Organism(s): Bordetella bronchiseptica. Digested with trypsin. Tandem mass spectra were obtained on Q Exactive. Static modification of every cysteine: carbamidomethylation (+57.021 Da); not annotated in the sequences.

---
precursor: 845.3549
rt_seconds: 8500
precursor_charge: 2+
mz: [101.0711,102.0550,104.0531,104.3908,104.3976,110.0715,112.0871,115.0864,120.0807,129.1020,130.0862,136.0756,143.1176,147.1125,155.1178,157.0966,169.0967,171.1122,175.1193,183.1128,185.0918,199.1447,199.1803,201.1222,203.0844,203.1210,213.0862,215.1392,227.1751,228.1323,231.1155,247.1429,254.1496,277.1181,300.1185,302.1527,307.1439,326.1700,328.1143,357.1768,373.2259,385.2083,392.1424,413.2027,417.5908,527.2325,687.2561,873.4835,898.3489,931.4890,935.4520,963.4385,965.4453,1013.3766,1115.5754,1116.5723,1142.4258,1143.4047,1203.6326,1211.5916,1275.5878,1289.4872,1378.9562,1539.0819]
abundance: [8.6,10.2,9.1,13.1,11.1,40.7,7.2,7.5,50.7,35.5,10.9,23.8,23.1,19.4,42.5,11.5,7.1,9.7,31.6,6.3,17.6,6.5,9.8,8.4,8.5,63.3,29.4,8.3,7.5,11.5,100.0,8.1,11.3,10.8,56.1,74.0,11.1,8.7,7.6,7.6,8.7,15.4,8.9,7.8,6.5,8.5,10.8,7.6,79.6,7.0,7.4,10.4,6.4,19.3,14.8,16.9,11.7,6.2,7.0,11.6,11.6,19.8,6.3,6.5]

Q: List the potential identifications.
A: VMAVFEDPNCGYCK [high]

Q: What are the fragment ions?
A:
m/z 102.0550: imm(E)
m/z 104.0531: imm(M)
m/z 120.0807: imm(F)
m/z 129.1020: y1-H2O
m/z 130.0862: y1-NH3
m/z 136.0756: imm(Y)
m/z 143.1176: internal-AV-CO
m/z 147.1125: y1
m/z 171.1122: internal-AV
m/z 185.0918: internal-DP-CO
m/z 203.0844: internal-MA
m/z 203.1210: a2
m/z 213.0862: internal-DP
m/z 231.1155: b2
m/z 247.1429: internal-VF
m/z 277.1181: internal-FE
m/z 302.1527: b3
m/z 307.1439: y2
m/z 392.1424: internal-FED
m/z 527.2325: y4
m/z 687.2561: y5
m/z 898.3489: y7
m/z 1013.3766: y8
m/z 1142.4258: y9
m/z 1289.4872: y10

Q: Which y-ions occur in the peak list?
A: y1, y2, y4, y5, y7, y8, y9 and y10.

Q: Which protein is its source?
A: Probable thiol:disulfide interchange protein DsbC (dsbC, Q7WEL4), residues 165 to 178.

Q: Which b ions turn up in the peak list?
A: b2 and b3.

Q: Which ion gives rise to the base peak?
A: m/z 231.1155 is labelled b2, which refers to the first 2 residues (VM), charge 1+.